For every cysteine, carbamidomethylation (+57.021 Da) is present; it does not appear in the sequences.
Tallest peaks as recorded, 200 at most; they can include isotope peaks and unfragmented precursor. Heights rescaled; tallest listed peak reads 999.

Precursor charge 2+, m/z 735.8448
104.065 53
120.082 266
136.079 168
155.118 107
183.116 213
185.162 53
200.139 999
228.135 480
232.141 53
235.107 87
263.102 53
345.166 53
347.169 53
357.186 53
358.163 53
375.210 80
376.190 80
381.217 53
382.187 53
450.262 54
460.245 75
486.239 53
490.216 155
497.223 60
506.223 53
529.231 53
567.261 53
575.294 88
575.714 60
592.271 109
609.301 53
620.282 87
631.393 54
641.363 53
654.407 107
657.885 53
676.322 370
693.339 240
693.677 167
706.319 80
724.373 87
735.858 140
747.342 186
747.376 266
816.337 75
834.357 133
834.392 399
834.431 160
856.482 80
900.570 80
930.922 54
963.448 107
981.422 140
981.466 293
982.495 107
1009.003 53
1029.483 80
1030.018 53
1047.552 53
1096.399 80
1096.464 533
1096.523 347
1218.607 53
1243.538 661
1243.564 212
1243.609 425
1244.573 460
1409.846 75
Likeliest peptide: NIFDFSATDIDGR
Certainty: confident, 99%
Lower-ranked matches: none
PTMs: none
Formula: C64H95N17O23
Precursor mass error: -2.5 ppm
Matched intensity: 48%
Bonds covered: 10 of 12
Source protein: Glutathione peroxidase (X801_05970, A0A1S8WUS9)
Residues: 9-21
Order not shown by the fragments: N1-I2, G12-R13
Assigned peaks:
232.141 → y2
347.169 → y3
460.245 → y4
575.294 → y5
676.322 → y6
747.376 → y7
834.392 → y8
981.466 → y9
1096.464 → y10
1243.564 → y11
228.135 → b2
375.210 → b3
490.216 → b4
963.448 → y9-H2O
357.186 → b3-H2O
358.163 → b3-NH3
620.282 → b5-NH3
706.319 → b6-H2O
200.139 → a2
735.858 → precursor 2+
235.107 → int FS
263.102 → int FD
376.190 → int IFD
120.082 → imm F

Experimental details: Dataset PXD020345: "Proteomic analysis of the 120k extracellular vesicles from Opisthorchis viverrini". The sample was sourced from Opisthorchis viverrini. Sample conditions: material: 120k extracellular vesicles from adult worm excretory/secretory products; medium: RPMI 1640 with 1% glucose; extract: intravesicular cargo proteins (sonication release); fraction: gel slice 5. The digest was prepared with trypsin. MS used: TripleTOF 6600.